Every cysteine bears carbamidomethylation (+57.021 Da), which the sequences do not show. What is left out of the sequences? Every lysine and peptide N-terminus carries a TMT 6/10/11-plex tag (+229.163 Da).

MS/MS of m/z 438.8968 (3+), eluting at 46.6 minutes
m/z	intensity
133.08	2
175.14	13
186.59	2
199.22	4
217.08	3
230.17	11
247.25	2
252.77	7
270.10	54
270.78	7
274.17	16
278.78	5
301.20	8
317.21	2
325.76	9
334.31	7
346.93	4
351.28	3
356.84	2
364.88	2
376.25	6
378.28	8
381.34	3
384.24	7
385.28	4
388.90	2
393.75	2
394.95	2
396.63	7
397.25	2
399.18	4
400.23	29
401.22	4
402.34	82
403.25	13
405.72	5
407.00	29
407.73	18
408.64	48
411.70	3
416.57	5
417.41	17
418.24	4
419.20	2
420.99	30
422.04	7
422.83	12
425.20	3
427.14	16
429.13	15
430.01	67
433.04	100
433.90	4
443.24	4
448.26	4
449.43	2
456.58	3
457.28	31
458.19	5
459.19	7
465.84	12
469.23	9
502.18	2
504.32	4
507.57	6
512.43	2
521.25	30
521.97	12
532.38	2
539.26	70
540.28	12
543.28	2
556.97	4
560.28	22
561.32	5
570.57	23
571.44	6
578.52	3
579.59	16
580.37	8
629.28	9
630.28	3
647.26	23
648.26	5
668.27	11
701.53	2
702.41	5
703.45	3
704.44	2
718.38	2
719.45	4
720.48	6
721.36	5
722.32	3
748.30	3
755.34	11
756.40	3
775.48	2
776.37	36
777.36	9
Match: AVCSEHQVR, almost certain, 99%
PTMs: only the fixed ones
Monoisotopic mass: 1313.6713 Da
Precursor error: -2.1 ppm
Intensity explained: 52%
Cleavages seen: 8 of 8
Precursor neutral mass: 1313.669 Da
Cleavage: one end was not made by the enzyme
Residues the ladder does not order: none
Explained peaks: 175.14 y1; 270.10 y4++; 274.17 y2; 301.20 b1; 325.76 y5-H2O++; 378.28 y6++; 400.23 b2; 401.22 b2 isotope; 402.34 y3; 403.25 y3 isotope; 433.04 precursor-H2O+++; 457.28 b6++; 521.25 b7++; 539.26 y4; 540.28 y4 isotope; 560.28 b3; 561.32 b3 isotope; 629.28 b4-H2O; 630.28 b4-H2O isotope; 647.26 b4; 648.26 b4 isotope; 668.27 y5; 755.34 y6; 756.40 y6 isotope; 776.37 b5; 777.36 b5 isotope

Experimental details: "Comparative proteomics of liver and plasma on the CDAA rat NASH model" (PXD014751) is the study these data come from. Sampled organism(s): Rattus norvegicus. Conditions of this sample: strain: Han Wistar (RjHan:WI); time: 12 weeks on diet; diet: CDAA and CSAA animals mixed in one TMT plex. The proteins underwent trypsin digestion. Run on Orbitrap Fusion Lumos, fragmented with CID. Low-resolution MS/MS; allow 0.5 m/z on fragment masses.